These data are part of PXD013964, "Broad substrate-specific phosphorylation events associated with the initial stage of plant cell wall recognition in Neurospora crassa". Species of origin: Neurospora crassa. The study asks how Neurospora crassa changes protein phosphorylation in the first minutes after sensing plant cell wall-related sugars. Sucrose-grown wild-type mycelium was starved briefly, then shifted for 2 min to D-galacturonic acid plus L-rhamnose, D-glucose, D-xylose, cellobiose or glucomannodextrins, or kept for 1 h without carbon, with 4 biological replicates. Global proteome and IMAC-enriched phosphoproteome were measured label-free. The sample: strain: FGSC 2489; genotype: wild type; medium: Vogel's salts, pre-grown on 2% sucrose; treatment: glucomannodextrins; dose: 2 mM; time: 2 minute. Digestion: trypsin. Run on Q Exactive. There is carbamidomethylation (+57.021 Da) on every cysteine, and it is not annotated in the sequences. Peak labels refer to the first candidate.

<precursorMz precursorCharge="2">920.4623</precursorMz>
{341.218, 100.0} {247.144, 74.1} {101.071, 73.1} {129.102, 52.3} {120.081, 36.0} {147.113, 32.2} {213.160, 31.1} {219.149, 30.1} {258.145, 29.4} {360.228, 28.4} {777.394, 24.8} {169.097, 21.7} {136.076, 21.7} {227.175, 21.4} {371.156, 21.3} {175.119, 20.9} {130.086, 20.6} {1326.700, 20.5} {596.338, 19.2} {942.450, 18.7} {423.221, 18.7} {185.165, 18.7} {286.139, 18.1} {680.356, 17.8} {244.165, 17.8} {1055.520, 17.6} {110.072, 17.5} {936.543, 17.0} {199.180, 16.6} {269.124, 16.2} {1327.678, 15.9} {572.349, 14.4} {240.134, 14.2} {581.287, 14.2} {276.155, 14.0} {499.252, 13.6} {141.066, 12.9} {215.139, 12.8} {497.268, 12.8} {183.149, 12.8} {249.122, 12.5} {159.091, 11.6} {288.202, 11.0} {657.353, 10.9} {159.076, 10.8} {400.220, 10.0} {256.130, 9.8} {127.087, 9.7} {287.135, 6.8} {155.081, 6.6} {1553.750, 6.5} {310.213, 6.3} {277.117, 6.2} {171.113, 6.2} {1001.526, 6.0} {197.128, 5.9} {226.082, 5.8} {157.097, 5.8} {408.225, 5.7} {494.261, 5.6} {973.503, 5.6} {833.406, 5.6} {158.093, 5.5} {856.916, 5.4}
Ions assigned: 147.113 y1+ +K, 276.155 y2+ +E, 423.221 y3+ +F, 494.261 y4+ +A, 581.287 y5+ +S, 680.356 y6+ +V, 942.450 y8+ +FD, 1055.520 y9+ +I, 777.394 y14++, 159.076 b2+ +AS, 287.135 b3+ +Q, 129.102 y1-H2O+, 130.086 y1-NH3+, 258.145 y2-H2O+, 141.066 b2-H2O+, 269.124 b3-H2O+, 256.130 int(PAS), 371.156 int(PASD), 499.252 int(PASDK), 101.071 imm(Q), 120.081 imm(F)
Hits: {"ASQPASDKIFDVSAFEK": 0.99}
PTMs: none | Formula: C82H126N20O28 | Monoisotopic mass: 1838.9050 Da | Precursor error: +2.7 ppm | Share of listed intensity explained: 39% | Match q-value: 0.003 | Source protein: 60S ribosomal protein L22 (NCU06661, Q1K6Z3) | Position in protein: 24-40 | Species: Neurospora crassa | Precursor neutral mass: 1838.910 Da | Cleavage: one end was not made by the enzyme | Order taken from the database: A1-S2, P4-K8, F10-D11